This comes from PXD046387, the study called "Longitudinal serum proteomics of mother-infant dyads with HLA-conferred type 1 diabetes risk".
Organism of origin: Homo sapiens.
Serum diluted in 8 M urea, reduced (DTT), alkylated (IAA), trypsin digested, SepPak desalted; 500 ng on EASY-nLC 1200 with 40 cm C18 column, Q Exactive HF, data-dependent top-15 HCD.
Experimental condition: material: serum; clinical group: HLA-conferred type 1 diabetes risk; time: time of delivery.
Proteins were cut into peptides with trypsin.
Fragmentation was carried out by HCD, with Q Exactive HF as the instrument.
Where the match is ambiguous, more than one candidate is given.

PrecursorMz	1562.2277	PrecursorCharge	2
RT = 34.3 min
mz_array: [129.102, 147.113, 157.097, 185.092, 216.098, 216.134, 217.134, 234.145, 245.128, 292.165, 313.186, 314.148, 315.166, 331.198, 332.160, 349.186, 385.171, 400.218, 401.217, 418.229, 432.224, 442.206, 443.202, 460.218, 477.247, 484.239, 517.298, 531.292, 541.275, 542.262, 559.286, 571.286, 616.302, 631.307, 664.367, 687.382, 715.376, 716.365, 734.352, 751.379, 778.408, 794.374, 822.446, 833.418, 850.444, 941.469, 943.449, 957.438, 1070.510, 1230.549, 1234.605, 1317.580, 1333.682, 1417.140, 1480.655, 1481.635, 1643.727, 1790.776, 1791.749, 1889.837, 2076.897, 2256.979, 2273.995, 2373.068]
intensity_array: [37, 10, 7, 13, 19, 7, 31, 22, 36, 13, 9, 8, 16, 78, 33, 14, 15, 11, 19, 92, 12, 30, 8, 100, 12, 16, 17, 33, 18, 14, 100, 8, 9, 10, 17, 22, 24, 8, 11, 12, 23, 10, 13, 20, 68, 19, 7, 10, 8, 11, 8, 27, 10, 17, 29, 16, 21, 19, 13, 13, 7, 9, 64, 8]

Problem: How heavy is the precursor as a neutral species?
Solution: The m/z less the proton mass (1.00728), all multiplied by 2, is 3122.441 Da.

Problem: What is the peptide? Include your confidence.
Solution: YKPFSQVPTGEVFYYSC[Carbamidomethyl]EYNFVSPSK (confident)

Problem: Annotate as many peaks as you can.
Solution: 129.10 (y1-18); 147.11 (y1); 157.10 (SP-28 internal); 185.09 (SP internal); 216.10 (SQ internal); 216.13 (y2-18); 217.13 (PF-28 internal); 234.15 (y2); 245.13 (PF internal); 292.17 (b2); 313.19 (y3-18); 314.15 (PFS-18 internal); 315.17 (SQV internal); 331.20 (y3); 332.16 (PFS internal); 385.17 (PTGE internal); 400.22 (y4-18); 418.23 (y4); 460.22 (PFSQ internal); 484.24 (PTGEV internal); 517.30 (y5); 559.29 (PFSQV internal); 631.31 (PTGEVF internal); 664.37 (y6); 734.35 (b6-17); 751.38 (b6); 778.41 (y7); 822.45 (a7); 833.42 (b7-17); 850.44 (b7); 941.47 (y8); 1070.51 (y9); 1230.55 (y10); 1234.61 (b11); 1317.58 (y11); 1333.68 (b12); 1480.66 (y12); 1790.78 (y14); 1889.84 (y15); 2256.98 (y19-17); 2274.00 (y19); 2373.07 (y20)

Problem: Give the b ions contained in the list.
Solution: b2, b6, b7, b11 and b12.

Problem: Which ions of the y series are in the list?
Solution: y1, y2, y3, y4, y5, y6, y7, y8, y9, y10, y11, y12, y14, y15, y19 and y20.

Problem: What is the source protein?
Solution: Complement factor H-related protein 1 (CFHR1, Q03591), residues 39 to 64; number of other genes with the same peptide: 1.

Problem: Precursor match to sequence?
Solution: The mass error is +1.2 ppm, as the calculated m/z is 1562.2259.